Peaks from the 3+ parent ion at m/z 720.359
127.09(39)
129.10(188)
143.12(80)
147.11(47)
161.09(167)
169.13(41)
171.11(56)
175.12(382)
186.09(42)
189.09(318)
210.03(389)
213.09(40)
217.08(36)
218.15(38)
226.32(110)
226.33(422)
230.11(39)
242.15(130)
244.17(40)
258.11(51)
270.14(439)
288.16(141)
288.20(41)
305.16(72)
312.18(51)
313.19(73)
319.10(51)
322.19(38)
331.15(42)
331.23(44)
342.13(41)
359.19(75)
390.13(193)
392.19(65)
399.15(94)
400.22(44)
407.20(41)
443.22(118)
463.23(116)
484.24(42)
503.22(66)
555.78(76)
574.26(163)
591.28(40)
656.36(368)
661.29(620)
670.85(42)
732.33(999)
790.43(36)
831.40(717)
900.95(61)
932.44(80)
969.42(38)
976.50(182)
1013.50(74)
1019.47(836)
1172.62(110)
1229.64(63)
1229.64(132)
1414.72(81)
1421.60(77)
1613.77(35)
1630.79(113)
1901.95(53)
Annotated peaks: 147.11 y1 +K; 790.43 y6; 976.50 y8 +GE; 1172.62 y10 +PV; 1229.64 y11 +G; 1414.72 y13 +GQ; 1630.79 y15 +SE; 900.95 y17^2+ +GI; 1901.95 y18 +T; 258.11 b2 +QE; 129.10 y1-H2O; 1613.77 y15-NH3; 342.13 b3-NH3; 399.15 b4-NH3; 969.42 b10-H2O; 230.11 a2
Candidate sequences:
1) QETGISEGQGPVGEEEEKKK (fairly high, 90%)
PTMs: none
Molecular formula: C89H147N25O37
Monoisotopic mass: 2158.0390 Da
Share of listed intensity explained: 13%
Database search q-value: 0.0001
Precursor neutral mass: 2158.055 Da
Residues whose order the peaks leave open: Q1-E2, G4-I5, S6-E7, G8-Q9, P11-V12, G13-E14, E15-K19

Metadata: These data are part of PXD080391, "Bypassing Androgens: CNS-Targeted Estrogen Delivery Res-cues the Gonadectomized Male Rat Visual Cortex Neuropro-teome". organism=Rattus norvegicus. Visual cortex homogenized in 8 M urea, reduced, alkylated, trypsin digested, C18 cleanup; nanoLC on PepMap Neo C18 with Orbitrap Exploris 480, positive mode, DDA (90 min gradient) and DIA (60 min, variable 8 m/z windows). For digestion, trypsin was used. Spectra from Orbitrap Exploris 480.